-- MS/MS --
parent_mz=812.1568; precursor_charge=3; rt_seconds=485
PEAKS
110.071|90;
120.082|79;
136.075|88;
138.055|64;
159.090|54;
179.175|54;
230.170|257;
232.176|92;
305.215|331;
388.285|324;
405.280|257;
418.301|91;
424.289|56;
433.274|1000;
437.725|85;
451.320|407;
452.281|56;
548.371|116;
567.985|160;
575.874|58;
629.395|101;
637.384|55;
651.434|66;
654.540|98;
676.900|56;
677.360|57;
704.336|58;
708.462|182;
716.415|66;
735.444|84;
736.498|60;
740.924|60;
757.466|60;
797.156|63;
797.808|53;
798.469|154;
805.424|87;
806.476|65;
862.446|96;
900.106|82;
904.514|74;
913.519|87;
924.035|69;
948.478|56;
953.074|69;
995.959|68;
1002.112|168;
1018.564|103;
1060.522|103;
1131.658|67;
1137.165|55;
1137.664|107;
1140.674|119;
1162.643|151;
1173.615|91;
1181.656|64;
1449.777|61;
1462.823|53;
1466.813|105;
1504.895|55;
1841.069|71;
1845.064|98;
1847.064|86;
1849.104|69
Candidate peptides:
- (+304.21)-QPVFGANYIK(+304.21)GTVK(+304.21) (0.99)
Elemental formula: C95[13C]21H187N21[15N]6O28 | Calculated mass: 2433.4566 Da | Bond coverage: 8 of 13 | Protein: WW domain-binding protein 2 (WBP2, Q969T9) | Position in protein: 84-97 | Neutral mass: 2433.449 Da
Fragment assignments: y1 451.320, y3 651.434, y4 708.462, y12 2+ 953.074, b1 433.274, b3 629.395, b6 904.514, b7 1018.564, y8-NH3 2+ 757.466, a1 405.280, prec-NH3 3+ 806.476, imm(F) 120.082, imm(Y) 136.075, tag ion 305.215

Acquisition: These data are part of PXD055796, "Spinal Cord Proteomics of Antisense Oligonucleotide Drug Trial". organism=Homo sapiens. Sample details: run type: fraction series; material: spinal cord tissue; extract: high-pH reversed-phase peptide fraction; fraction: 43. The sample was digested using trypsin. For these measurements the instrument was Orbitrap Astral and fragmentation was done by HCD.